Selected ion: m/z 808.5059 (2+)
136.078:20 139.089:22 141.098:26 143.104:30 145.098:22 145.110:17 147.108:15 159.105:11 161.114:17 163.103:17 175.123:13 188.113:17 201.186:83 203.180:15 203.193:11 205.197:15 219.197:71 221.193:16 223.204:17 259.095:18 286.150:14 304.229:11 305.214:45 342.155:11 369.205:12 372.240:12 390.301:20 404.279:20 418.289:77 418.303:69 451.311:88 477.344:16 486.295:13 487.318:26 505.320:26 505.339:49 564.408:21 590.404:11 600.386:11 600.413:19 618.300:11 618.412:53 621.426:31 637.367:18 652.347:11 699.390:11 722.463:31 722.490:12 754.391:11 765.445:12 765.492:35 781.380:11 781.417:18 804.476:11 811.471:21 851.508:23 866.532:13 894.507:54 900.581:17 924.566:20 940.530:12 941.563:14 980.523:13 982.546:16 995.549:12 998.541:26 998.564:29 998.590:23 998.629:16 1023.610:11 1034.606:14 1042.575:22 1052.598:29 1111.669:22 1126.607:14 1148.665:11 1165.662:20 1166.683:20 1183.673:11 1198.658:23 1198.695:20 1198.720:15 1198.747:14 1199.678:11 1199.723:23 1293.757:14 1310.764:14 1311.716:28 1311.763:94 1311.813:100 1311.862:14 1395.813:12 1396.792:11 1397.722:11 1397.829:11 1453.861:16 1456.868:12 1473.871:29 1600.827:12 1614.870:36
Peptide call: [iTRAQ8plex]-LSIFETGIK[iTRAQ8plex]
Reliability: 99%
Alternative assignments: none
Mods: an iTRAQ 8-plex tag on the N-terminus and an iTRAQ 8-plex tag on K9
Backbone bonds with an ion: 8 of 8
Precursor neutral mass: 1614.997 Da
Ion assignments: y(1) = 451.311, y(2) = 564.408, y(3) = 621.426, y(4) = 722.463, y(5) = 851.508, y(6) = 998.590, y(7) = 1111.669, y(8) = 1198.695, b(1) = 418.303, b(2) = 505.320, b(3) = 618.412, b(4) = 765.492, b(5) = 894.507, b(7) = 1052.598, b(8) = 1165.662, b(2)-18 = 487.318, b(3)-18 = 600.413, a(1) = 390.301, a(5) = 866.532, intact tag = 305.214

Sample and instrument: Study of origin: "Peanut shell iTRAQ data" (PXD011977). The specimen is from Arachis hypogaea. Recorded for this sample: run type: fraction series; material: shell; extract: high-pH reversed-phase peptide fraction; itraq channels: mixed treatment conditions. enzyme=trypsin. Mass spectrometer used: TripleTOF 5600.